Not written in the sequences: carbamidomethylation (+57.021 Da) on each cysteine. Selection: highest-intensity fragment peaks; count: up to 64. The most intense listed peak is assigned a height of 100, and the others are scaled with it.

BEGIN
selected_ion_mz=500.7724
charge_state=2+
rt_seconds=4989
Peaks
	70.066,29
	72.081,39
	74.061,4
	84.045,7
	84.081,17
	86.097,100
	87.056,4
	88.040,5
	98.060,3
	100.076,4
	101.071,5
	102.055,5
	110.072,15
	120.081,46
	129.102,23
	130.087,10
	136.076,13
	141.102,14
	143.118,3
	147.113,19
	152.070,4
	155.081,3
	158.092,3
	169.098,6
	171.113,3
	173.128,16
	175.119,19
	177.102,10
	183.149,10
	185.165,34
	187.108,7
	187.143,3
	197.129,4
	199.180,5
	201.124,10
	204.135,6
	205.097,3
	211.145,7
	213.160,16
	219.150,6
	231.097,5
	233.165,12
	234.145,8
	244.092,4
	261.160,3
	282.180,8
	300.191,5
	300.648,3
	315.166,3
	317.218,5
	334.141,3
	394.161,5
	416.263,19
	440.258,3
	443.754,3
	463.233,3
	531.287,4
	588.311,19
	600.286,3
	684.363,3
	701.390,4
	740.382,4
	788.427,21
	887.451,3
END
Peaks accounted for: [(147.113, "y1"), (234.145, "y2"), (740.382, "y6"), (887.451, "y7"), (261.160, "b2"), (129.102, "y1-H2O"), (130.087, "y1-NH3"), (233.165, "a2"), (394.161, "internal TEY"), (74.061, "T immonium"), (84.045, "E-H2O immonium"), (84.081, "K-NH3 immonium"), (86.097, "L/I immonium"), (102.055, "E immonium"), (120.081, "F immonium"), (136.076, "Y immonium")]
Best match: IFTEYISK, 0.90
Mods: none
Chemical formula: C48H73N9O14
Mass error: +2.5 ppm
Bonds covered: 4 of 7
Source protein: DIS3-like exonuclease 2 (disl-2, Q09568)
Position in protein: 64-71
Neutral mass: 999.530 Da
Stretches of unproven order: T3-I6
Another precursor seems to contribute: VLSIGDGIAR, 2+, precursor 500.79. Ions: y1 175.119, b2 213.160, b3 300.191, y4 416.263, y5 531.287, y6 588.311, y7 701.390, y8 788.427

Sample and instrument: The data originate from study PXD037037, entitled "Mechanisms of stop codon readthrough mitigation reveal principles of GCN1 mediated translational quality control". Species listed for the study: Caenorhabditis elegans and Homo sapiens. The digestion used trypsin. The peptide ions were fragmented by HCD; the mass spectrometer was Q Exactive HF.